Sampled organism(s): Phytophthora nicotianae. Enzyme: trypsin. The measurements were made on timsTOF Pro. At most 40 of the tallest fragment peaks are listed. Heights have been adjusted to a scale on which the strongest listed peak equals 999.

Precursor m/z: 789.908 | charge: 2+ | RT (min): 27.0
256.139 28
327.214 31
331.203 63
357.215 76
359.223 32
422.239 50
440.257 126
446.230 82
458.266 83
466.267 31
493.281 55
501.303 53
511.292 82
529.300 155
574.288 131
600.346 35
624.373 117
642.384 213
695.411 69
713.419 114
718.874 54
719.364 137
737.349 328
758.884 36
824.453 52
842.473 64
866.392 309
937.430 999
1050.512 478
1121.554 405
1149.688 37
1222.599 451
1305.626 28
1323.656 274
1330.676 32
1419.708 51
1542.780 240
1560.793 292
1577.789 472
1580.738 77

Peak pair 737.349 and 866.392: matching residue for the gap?
Difference 129.043, in line with glutamate (E) (residue mass 129.043).

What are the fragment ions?
mz,ion
331.203,y3 +PSK
446.230,y4 +D
574.288,y5 +Q
737.349,y6 +Y
866.392,y7 +E
937.430,y8 +A
1050.512,y9 +L
1121.554,y10 +A
1222.599,y11 +T
1323.656,y12 +T
718.874,y13 2+ +L
357.215,b4
458.266,b5 +T
529.300,b6 +A
642.384,b7 +L
713.419,b8 +A
842.473,b9 +E
1305.626,y12-H2O
1419.708,y13-NH3
440.257,b5-H2O
511.292,b6-H2O
624.373,b7-H2O
695.411,b8-H2O
824.453,b9-H2O
501.303,a6

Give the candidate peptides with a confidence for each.
AALTTALAEYQDPSK (very strong, 99%)